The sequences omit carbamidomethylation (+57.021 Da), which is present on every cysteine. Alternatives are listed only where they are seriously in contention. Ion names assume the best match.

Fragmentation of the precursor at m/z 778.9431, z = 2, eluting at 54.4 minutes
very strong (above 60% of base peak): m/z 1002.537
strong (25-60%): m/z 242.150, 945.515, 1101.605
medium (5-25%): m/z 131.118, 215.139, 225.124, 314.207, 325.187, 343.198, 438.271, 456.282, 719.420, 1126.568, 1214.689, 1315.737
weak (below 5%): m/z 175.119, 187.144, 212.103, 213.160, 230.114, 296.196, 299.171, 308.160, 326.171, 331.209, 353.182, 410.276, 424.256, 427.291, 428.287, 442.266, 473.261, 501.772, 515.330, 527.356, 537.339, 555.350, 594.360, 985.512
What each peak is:
m/z 175.12: y(1)+
m/z 187.14: TL-CO internal
m/z 212.10: QT-H2O internal
m/z 213.16: LV internal
m/z 215.14: TL internal
m/z 225.12: b(2)-NH3+
m/z 230.11: QT internal
m/z 242.15: b(2)+
m/z 296.20: TLV-H2O internal
m/z 314.21: TLV internal
m/z 325.19: b(3)-H2O+
m/z 326.17: b(3)-NH3+
m/z 331.21: y(3)+
m/z 343.20: b(3)+
m/z 428.29: a(4)+
m/z 438.27: b(4)-H2O+
m/z 442.27: QTLV internal
m/z 456.28: b(4)+
m/z 473.26: y(9)++
m/z 501.77: y(10)++
m/z 515.33: y(5)+
m/z 527.36: a(5)+
m/z 537.34: b(5)-H2O+
m/z 555.35: b(5)+
m/z 594.36: b(6)-H2O+
m/z 719.42: y(7)+
m/z 945.52: y(9)+
m/z 985.51: y(10)-NH3+
m/z 1002.54: y(10)+
m/z 1101.61: y(11)+
m/z 1214.69: y(12)+
m/z 1315.74: y(13)+
Peptide matches:
- LQTLVGPEGFALGVR (prob. 99%)
Theoretical neutral mass: 1555.8722 Da
Mass error: -0.4 ppm
Residues whose order the peaks leave open: L1-Q2, P7-E8, G9-F10, A11-L12, G13-V14

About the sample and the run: The biological material was derived from Synechocystis sp. PCC 6803 substr. GT-I. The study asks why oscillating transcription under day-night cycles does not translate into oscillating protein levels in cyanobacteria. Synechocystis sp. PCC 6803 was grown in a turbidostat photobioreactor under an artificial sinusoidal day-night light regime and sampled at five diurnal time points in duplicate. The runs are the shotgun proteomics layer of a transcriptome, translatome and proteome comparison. The sample: strain: PCC 6803 substrain GT-I; material: cells; medium: BG-11; setting: turbidostat photobioreactor, artificial day-night light regime, 7% CO2. The proteins underwent trypsin digestion. Measured on Q Exactive HF (HCD).